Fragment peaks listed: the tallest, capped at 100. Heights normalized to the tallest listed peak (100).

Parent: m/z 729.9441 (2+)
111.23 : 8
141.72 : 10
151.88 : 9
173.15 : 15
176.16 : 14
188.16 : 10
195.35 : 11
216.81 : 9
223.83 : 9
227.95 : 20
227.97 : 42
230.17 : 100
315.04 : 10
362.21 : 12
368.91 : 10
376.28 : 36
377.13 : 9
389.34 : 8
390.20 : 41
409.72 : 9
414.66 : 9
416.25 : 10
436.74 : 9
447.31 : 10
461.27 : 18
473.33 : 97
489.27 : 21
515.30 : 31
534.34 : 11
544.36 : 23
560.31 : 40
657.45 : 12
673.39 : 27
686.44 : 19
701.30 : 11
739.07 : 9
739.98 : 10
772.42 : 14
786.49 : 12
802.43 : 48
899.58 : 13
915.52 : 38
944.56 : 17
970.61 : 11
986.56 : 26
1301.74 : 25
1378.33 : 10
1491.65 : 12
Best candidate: [+229.1629]-C[+57.0215]VALELAPK[+229.1629] [near certain]
Molecular formula: C60[13C]8H117N13[15N]2O17S
Backbone bonds with an ion: 8 of 8
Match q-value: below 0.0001
Protein's organism: Drosophila melanogaster
Residues the ladder does not order: none
Peak assignments:
  230.17 whole tag
  362.21 a1
  376.28 y1
  390.20 b1
  461.27 a2
  473.33 y2
  489.27 b2
  544.36 y3
  560.31 b3
  657.45 y4
  673.39 b4
  786.49 y5
  802.43 b5
  899.58 y6
  915.52 b6
  970.61 y7
  986.56 b7

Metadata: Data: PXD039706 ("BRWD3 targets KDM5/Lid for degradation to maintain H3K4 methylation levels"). The sample is from Drosophila melanogaster. The sample: material: embryos; time: 18-24 h after egg laying; extract: anti-HA immunoprecipitation; mixed conditions: BRWD3-HA IP and Oregon-R control IP, 3 replicates each. The enzyme used for digestion was trypsin. Fragment spectra were generated by HCD and measured on Orbitrap Fusion.